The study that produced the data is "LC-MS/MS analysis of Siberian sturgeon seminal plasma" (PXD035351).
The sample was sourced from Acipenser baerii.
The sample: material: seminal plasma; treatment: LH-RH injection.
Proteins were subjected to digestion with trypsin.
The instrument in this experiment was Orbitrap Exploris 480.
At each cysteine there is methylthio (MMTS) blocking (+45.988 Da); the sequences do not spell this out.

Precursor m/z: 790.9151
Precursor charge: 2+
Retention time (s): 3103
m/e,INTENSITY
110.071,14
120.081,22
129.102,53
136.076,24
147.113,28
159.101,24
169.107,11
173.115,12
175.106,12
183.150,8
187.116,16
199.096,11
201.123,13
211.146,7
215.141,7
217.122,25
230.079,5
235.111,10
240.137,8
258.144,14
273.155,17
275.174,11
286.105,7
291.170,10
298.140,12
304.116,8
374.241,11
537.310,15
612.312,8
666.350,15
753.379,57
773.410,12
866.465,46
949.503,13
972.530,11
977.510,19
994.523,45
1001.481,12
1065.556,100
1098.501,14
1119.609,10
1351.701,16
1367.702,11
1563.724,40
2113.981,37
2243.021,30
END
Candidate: VSESLAQLSEYVQK
Posterior probability: 0.99
Mods: none | Molecular formula: C69H113N17O25 | Cleavages seen: 9 of 13 | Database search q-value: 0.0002 | From protein: Apolipoprotein A-I-like (APOA1, A0AAD8CEY7) | Protein positions: 69-82 | Order not fixed by the main ion series: V1-L5
Fragment assignments:
129.10	y1-18
136.08	imm(Y)
147.11	y1
201.12	int. SL
258.14	y2-17
275.17	y2
286.11	int. SES-18
298.14	b3-18
304.12	int. SES
374.24	y3
537.31	y4
666.35	y5
753.38	y6
866.47	y7
977.51	y8-17
994.52	y8
1065.56	y9